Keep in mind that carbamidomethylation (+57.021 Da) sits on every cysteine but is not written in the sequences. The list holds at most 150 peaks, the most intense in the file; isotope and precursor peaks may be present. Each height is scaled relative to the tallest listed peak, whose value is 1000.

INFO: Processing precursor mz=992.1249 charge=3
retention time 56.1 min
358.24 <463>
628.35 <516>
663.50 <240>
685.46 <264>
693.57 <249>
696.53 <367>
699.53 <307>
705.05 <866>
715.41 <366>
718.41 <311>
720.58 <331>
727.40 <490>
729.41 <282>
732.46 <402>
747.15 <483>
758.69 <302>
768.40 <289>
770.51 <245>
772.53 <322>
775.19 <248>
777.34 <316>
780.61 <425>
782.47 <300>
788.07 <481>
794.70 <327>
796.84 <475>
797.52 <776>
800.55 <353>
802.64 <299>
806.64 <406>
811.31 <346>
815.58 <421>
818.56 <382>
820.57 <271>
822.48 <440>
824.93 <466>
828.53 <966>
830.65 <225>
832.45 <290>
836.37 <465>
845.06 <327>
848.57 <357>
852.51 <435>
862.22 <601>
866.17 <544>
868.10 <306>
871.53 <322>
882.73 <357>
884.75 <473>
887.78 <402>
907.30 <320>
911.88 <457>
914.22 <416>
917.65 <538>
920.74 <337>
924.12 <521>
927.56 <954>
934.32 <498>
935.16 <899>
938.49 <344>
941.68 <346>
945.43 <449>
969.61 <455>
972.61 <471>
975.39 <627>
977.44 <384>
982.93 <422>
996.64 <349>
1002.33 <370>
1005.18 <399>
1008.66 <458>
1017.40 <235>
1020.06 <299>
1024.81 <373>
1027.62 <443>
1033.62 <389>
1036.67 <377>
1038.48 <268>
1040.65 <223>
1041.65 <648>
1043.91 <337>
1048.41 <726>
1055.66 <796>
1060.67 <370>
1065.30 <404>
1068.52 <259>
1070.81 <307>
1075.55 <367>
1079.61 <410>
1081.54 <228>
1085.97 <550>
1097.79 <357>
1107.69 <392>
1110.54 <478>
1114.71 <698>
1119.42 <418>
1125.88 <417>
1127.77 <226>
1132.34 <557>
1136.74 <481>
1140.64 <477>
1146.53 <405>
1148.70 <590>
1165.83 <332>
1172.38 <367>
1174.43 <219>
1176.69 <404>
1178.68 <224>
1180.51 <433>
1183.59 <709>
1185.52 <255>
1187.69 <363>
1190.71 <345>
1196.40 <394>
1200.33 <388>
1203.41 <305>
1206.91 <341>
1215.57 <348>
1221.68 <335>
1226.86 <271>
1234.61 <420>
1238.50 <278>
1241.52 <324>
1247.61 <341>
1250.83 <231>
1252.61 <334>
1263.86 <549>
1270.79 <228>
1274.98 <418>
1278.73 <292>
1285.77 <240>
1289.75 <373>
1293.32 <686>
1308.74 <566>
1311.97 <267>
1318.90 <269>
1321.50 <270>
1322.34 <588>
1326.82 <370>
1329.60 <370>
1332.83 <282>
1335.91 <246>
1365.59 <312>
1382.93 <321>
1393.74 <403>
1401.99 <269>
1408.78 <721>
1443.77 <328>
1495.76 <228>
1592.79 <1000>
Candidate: SGSTGPEMFNVGSMPSPQQQVTVGQMHR [very strong]
Calculated mass: 2973.3531 Da
Precursor error: -0.1 ppm
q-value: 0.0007
Source protein: Talin-2 (TLN2, A0ABM5EYZ9)
Position in protein: 458-485
Species: Pogona vitticeps
Peak identities: [(628.35, "y5"), (727.40, "y6"), (729.41, "b8-18"), (828.53, "y7"), (832.45, "b17^2"), (927.56, "y8"), (1024.81, "b20^2"), (1038.48, "y9-17"), (1055.66, "y9"), (1114.71, "y20^2"), (1174.43, "b23^2"), (1183.59, "y10"), (1293.32, "y23^2"), (1321.50, "y24^2"), (1408.78, "y12"), (1495.76, "y13"), (1592.79, "y14")]

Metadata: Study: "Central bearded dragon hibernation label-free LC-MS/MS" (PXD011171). Sample: Pogona vitticeps. Digestion of the proteins employed trypsin. Instrument of acquisition: Orbitrap Fusion Lumos. Fragment m/z values are accurate only to about 0.5.